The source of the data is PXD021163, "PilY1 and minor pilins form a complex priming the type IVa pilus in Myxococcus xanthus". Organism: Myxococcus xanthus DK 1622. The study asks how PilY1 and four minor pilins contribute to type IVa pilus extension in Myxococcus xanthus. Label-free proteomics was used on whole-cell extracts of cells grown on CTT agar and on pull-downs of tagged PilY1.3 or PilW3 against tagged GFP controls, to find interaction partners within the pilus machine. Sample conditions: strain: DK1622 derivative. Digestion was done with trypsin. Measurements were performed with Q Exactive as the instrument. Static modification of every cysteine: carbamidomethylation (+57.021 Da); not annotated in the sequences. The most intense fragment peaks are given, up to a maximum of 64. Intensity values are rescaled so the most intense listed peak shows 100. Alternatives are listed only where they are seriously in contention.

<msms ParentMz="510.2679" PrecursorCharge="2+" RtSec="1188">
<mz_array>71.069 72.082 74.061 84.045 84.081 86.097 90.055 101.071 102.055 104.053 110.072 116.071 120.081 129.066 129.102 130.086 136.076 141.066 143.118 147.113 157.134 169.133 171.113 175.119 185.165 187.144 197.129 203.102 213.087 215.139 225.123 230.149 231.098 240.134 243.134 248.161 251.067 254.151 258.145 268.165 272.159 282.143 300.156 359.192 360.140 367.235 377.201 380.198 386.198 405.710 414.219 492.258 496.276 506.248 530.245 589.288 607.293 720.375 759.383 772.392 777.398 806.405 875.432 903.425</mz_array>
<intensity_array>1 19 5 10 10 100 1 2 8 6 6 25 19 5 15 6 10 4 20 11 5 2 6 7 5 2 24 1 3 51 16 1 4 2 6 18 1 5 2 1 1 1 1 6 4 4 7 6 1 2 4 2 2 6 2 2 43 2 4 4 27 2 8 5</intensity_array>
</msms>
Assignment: ELGLTEETK [99%]
Formula: C43H74N10O18 | Explained intensity: 69% | Cleavages seen: 7 of 8 | Taxon: Myxococcus xanthus | Precursor neutral mass: 1018.521 Da | Residues whose order the peaks leave open: E1-L2
Identified fragments: 86.097 is L/I immonium; 215.139 is a2; 607.293 is y5; 777.398 is y7; 143.118 is int(LG-CO); 248.161 is y2; 225.123 is b2-H2O; 129.102 is y1-H2O; 147.113 is y1; 84.081 is K-NH3 immonium; 84.045 is E-H2O immonium; 102.055 is a1; 377.201 is y3; 171.113 is int(LG); 243.134 is b2; 506.248 is y4; 380.198 is y7-H2O++; 130.086 is y1-NH3; 359.192 is y3-H2O; 74.061 is T immonium; 759.383 is y7-H2O; 231.098 is int(TE); 360.140 is int(TEE); 213.087 is int(TE-H2O); 720.375 is y6; 496.276 is b5-H2O; 589.288 is y5-H2O; 272.159 is a3; 203.102 is int(TE-CO); 282.143 is b3-H2O; 300.156 is b3; 230.149 is y2-H2O